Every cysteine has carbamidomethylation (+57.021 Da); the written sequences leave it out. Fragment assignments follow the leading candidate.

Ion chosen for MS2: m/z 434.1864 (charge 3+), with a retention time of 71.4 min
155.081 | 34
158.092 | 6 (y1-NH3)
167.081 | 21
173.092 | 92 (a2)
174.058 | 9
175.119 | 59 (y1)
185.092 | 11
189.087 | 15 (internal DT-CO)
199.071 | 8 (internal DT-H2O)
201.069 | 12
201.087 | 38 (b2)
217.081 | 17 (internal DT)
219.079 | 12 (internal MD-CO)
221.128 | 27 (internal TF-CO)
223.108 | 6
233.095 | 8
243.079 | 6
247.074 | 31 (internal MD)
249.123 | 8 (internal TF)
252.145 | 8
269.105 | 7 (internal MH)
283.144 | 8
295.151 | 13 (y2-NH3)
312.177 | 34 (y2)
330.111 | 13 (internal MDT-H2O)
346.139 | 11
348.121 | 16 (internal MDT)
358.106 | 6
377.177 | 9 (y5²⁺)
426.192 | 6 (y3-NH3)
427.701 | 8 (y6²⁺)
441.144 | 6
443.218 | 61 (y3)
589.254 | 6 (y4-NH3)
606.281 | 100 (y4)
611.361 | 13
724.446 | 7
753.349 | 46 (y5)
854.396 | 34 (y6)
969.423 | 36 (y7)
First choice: AEMDTFYMHR (confidence 0.99)
Modifications: none; Formula: C56H81N15O17S2; Mass error: -0.2 ppm; Matched intensity: 81%; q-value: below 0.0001; Protein: Phenylalanine--tRNA ligase alpha subunit (pheS, Q5LMG9); Species: Ruegeria pomeroyi; Measured neutral mass: 1299.537 Da

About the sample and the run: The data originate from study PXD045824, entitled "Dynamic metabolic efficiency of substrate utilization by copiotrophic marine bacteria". The study's record names Alteromonas macleodii and Ruegeria pomeroyi DSS-3. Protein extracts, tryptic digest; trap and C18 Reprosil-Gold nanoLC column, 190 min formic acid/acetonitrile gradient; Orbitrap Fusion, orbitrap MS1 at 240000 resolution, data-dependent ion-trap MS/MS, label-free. Sample details: strain: DSS-3; material: cells; medium: acetate. Proteolytic enzyme: trypsin. Tandem mass spectra were obtained on Orbitrap Fusion.